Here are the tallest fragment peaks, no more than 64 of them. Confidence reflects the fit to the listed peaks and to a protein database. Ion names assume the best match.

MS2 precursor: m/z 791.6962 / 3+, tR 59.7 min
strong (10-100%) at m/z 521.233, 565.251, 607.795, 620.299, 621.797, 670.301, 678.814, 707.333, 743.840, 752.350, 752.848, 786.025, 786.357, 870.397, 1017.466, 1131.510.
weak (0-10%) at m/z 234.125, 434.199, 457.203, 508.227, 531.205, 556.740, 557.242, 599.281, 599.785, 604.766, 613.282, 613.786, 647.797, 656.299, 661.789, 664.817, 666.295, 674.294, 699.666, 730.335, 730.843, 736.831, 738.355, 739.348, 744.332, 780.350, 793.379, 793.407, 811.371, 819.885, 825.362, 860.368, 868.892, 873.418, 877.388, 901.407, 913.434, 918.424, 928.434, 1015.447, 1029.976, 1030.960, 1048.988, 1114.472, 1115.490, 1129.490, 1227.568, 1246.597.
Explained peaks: y4+ at 434.199, y5+ +S at 521.233, y6+ +V at 620.299, y7+ +S at 707.333, y8+ +Y at 870.397, y9+ +F at 1017.466, y10+ +N at 1131.510, y18++ at 1029.976, b7+ at 901.407, b8+ +N at 1015.447, b8++ at 508.227, b9+ +N at 1129.490, b9++ at 565.251, b10++ +L at 621.797, b11++ +N at 678.814, b12++ +F at 752.350, b14++ +YS at 877.388, y10-NH3+ at 1114.472, y11-NH3+ at 1227.568, y11-H2O++ at 613.786, b9-NH3++ at 556.740, b10-NH3++ at 613.282, b11-NH3++ at 670.301, b12-NH3++ at 743.840, b13-NH3++ at 825.362, b14-NH3++ at 868.892, b15-NH3++ at 918.424, a7+ at 873.418, parent-NH3+++ at 786.025, internal-LDNN at 457.203, b9-NH3++ 13C at 557.242, b12++ 13C at 752.848, parent-NH3+++ 13C at 786.357
Proposed sequence: WQKDDLDNNLNFYSVSSDGR (confidence 0.99)
Modifications: none | Monoisotopic mass: 2372.0669 Da | Error: -0.1 ppm | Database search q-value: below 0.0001

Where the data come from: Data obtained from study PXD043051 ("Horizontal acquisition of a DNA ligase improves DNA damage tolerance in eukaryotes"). The sample is from Adineta vaga. Sample conditions: material: whole animal soluble protein extract. Protease for the digest: trypsin. Tandem mass spectra were obtained on timsTOF Pro.